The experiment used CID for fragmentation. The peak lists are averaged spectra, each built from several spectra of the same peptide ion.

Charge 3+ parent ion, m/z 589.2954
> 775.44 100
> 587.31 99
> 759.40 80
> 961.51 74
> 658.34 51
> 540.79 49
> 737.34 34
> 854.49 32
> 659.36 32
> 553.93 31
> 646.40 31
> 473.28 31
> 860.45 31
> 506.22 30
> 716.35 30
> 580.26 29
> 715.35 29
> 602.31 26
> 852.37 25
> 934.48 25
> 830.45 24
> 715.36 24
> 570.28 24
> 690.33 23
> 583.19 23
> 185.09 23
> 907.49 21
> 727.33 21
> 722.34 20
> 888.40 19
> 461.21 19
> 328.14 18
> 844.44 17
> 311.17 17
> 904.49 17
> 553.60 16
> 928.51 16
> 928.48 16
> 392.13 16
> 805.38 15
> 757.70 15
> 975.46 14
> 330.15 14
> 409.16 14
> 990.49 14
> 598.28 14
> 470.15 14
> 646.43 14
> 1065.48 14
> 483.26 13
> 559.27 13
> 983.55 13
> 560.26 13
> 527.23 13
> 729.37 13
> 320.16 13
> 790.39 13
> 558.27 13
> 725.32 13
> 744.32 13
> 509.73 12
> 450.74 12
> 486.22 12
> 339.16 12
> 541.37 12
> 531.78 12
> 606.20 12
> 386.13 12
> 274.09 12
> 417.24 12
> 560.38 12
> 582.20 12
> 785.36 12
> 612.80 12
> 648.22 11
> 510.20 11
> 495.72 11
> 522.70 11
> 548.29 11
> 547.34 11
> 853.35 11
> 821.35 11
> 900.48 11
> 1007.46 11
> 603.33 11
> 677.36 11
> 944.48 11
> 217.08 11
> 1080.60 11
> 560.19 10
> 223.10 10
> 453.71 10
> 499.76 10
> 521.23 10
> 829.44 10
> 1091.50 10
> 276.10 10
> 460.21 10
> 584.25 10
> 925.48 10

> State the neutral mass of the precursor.
Computed: 1764.864 Da. Method: (m/z − 1.00728) × 3.

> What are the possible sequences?
APSSYIADTTTANAQVR
How sure: very high, 99%

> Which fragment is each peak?
473.28 [y4], 506.22 [b5], 570.28 [y5-NH3], 587.31 [y5], 658.34 [y6], 690.33 [b7], 759.40 [y7], 790.39 [y15-H2O++], 805.38 [b8], 860.45 [y8], 888.40 [b9-H2O], 944.48 [y9-NH3], 961.51 [y9], 1007.46 [b10]